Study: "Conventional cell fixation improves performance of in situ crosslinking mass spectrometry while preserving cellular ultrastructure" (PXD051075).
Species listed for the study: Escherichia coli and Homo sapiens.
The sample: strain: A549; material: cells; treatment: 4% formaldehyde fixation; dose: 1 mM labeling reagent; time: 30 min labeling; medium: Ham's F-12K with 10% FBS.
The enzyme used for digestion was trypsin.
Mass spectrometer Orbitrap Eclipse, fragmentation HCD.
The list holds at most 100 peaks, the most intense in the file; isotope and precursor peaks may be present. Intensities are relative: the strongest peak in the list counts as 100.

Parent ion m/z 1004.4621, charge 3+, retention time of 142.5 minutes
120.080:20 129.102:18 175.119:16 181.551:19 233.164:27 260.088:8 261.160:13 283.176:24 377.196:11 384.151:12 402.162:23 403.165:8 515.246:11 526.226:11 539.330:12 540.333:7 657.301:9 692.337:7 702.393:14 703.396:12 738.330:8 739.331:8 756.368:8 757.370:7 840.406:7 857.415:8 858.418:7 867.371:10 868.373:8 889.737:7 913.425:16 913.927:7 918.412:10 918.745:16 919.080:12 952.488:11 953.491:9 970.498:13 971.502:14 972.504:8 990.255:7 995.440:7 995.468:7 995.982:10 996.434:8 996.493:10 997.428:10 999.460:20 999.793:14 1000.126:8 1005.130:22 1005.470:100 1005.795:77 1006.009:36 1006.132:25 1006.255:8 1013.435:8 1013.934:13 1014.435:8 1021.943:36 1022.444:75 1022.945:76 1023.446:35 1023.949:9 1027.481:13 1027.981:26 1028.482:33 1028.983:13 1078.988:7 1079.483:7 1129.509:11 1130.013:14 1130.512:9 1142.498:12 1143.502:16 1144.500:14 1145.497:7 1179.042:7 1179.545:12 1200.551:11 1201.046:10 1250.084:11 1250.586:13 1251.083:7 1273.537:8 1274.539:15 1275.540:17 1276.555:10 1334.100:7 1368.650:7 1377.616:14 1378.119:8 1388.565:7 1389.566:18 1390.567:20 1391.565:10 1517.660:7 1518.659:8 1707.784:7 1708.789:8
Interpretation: FLSN(deam)GHVTIPGQQDKDMFQETMEAMR [near certain]
Molecular formula: C128H199N35O43S3 | Theoretical neutral mass: 3010.3623 Da | Precursor error: +0.7 ppm | Explained intensity: 20% | From protein: Myosin-9 (MYH9, P35579) | Protein's organism: Homo sapiens | Measured neutral mass: 3010.364 Da
Interpreted peaks: 233.16: a_2 | 120.08: F immonium | 175.12: y_1 | 1143.50: y_9 isotope | 971.50: b_9 isotope | 1144.50: y_9 2nd isotope | 970.50: b_9 | 261.16: b_2 | 1179.55: b_21-NH3++ | 1142.50: y_9 | 952.49: b_9-H2O | 377.20: y_3 | 526.23: int. PGQQD | 867.37: y_7 | 953.49: b_9-H2O isotope | 657.30: b_6 | 260.09: int. SN(deam)G | 972.50: b_9 2nd isotope | 738.33: y_6 | 1273.54: y_10 | 868.37: y_7 isotope | 756.37: b_7 | 857.42: b_8 | 1179.04: b_21-H2O++ | 1388.57: y_11 | 858.42: b_8 isotope | 1145.50: y_9 3rd isotope | 757.37: b_7 isotope